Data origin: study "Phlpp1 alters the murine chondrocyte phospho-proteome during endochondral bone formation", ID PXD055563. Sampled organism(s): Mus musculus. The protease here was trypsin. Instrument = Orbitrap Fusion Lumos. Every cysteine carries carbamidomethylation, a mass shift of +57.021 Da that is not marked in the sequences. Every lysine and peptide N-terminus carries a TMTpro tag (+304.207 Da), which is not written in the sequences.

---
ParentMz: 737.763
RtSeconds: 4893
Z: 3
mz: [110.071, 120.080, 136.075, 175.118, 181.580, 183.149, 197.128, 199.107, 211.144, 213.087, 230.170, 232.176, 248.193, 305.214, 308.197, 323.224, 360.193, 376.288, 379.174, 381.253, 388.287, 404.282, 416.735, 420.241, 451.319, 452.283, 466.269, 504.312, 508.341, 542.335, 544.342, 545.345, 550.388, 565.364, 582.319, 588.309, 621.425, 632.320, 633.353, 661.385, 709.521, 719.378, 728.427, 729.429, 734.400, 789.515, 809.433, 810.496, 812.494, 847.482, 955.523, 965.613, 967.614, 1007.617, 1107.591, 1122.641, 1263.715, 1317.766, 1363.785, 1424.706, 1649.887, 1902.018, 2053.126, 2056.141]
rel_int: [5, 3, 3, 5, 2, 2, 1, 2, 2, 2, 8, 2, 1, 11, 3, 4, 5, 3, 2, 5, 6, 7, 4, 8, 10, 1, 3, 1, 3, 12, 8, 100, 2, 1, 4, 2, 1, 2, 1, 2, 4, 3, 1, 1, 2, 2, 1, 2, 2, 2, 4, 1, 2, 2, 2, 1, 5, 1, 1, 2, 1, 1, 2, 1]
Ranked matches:
1) YNHLVYSQIPAAVK, probability 99%
Modified residues: only the fixed ones | Monoisotopic mass: 2210.2709 Da | Share of listed intensity explained: 20% | Bonds covered: 8 of 13 | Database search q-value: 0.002 | Protein match: E3 ubiquitin-protein ligase UBR5 (Ubr5, Q80TP3) | Protein's organism: Mus musculus | Stretches of unproven order: Y1-N2, Y6-I9, P10-A11
Assignments: 110.071 -> H immonium | 136.075 -> Y immonium | 305.214 -> tag ion | 360.193 -> b3(2+) | 416.735 -> b4(2+) | 451.319 -> y1 | 466.269 -> b5(2+) | 550.388 -> y2 | 582.319 -> b2 | 621.425 -> y3 | 719.378 -> b3 | 789.515 -> y5 | 1263.715 -> y9-NH3